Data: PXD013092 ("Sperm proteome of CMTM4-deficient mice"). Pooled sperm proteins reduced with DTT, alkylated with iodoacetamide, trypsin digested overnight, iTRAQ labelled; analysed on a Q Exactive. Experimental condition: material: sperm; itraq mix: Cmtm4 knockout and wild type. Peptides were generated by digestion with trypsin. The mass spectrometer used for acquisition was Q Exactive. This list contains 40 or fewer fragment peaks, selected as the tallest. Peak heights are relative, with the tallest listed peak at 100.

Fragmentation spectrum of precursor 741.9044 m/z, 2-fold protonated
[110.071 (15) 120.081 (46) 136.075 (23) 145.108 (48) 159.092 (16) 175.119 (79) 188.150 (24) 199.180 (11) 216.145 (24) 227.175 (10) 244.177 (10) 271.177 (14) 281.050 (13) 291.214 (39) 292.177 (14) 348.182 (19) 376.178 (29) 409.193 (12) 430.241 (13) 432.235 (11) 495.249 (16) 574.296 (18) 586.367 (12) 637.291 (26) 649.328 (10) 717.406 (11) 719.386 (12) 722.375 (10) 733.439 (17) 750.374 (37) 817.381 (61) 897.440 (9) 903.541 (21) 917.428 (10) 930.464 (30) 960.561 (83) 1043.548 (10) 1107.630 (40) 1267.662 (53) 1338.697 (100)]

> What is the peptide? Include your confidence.
(itraq4)-AC(cam)FGGLFANLIR (prob. 99%)

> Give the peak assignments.
- 175.119: y1 +R
- 586.367: y5
- 733.439: y6 +F
- 903.541: y8 +GL
- 960.561: y9 +G
- 1107.630: y10 +F
- 1267.662: y11 +C(cam)
- 216.145: b1 +(itraq4)-A
- 376.178: b2 +C(cam)
- 637.291: b5 +FGG
- 750.374: b6 +L
- 897.440: b7 +F
- 271.177: y2-NH3
- 188.150: a1
- 348.182: a2
- 495.249: a3
- 722.375: a6
- 199.180: int(LI-CO)
- 227.175: int(LI)
- 120.081: imm F
- 145.108: tag ion

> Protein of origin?
Dual E2 ubiquitin-conjugating enzyme/E3 ubiquitin-protein ligase BIRC6 (Birc6, O88738), residues 2914 to 2925.

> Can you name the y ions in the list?
y1, y5, y6, y8, y9, y10 and y11.